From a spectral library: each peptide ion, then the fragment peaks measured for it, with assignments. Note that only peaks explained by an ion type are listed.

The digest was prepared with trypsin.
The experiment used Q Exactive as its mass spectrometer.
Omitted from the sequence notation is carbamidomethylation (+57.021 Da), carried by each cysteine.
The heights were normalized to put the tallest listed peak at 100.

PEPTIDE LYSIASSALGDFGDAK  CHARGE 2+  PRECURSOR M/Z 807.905
120.081 17 immonium F
129.102 17 y1-H2O
136.076 100 immonium Y
147.113 12 y1
185.129 11 IA internal
201.123 22 y2-NH3
218.150 28 y2
249.160 89 a2
251.103 11 YS internal
254.150 12 SIA-H2O internal
272.160 17 SIA internal
277.155 58 b2
286.140 16 LGD internal
320.124 8 GDF internal
333.177 7 y3
346.177 73 b3-H2O
364.187 46 b3
390.200 26 y4
435.223 9 YSIA internal
537.266 42 y5
652.297 10 y6
709.316 40 y7
822.403 21 y8
893.435 17 y9
980.462 17 y10
1067.505 36 y11
1138.538 37 y12
1251.609 7 y13
1338.663 18 y14
Reliability: 99%

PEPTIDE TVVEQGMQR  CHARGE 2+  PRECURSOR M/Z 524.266
158.093 3 y1-NH3
173.129 100 a2
175.119 19 y1
183.113 3 b2-H2O
201.124 52 b2
229.118 8 VE internal
286.151 4 y2-NH3
300.191 4 b3
303.178 13 y2
491.240 14 y4
602.271 5 y5-NH3
619.298 22 y5
730.331 4 y6-H2O
748.341 29 y6
847.409 56 y7
Reliability: 99%

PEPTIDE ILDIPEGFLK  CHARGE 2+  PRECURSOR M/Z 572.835
120.081 37 immonium F
129.102 21 y1-H2O
130.086 14 y1-NH3
147.113 15 y1
199.181 100 a2
201.124 20 LD-CO internal
227.102 10 PE internal
227.176 37 b2
229.117 12 LD internal
260.196 11 y2
284.123 11 PEG internal
342.202 50 b3
431.192 23 PEGF internal
464.287 21 y4
544.278 14 PEGFL internal
690.382 85 y6
803.468 16 y7
918.495 37 y8
Reliability: 99%

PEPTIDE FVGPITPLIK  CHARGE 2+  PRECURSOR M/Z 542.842
120.081 100 immonium F
127.087 12 GP-CO internal
129.103 14 y1-H2O
130.087 7 y1-NH3
147.113 13 y1
155.082 14 GP internal
157.098 2 VG internal
183.149 9 PI-CO internal
187.144 2 IT-CO internal
211.144 11 PI internal
215.140 3 IT internal
219.149 83 a2
242.187 2 y2-H2O
247.144 14 b2
260.197 9 y2
268.165 4 GPI internal
304.166 2 b3
312.193 5 PIT internal
324.229 6 PLI internal
369.212 6 GPIT internal
425.275 2 ITPL internal
470.334 33 y4
553.370 3 y5-H2O
571.382 16 y5
684.467 9 y6
781.523 6 y7
838.540 31 y8
Reliability: 99%

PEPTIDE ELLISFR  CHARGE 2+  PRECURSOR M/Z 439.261
120.081 100 immonium F
158.093 10 y1-NH3
175.119 49 y1
215.139 64 a2
225.123 8 b2-H2O
243.134 18 b2
305.161 8 y2-NH3
322.188 8 y2
392.193 7 y3-NH3
409.219 83 y3
522.306 77 y4
635.388 50 y5
Reliability: 98%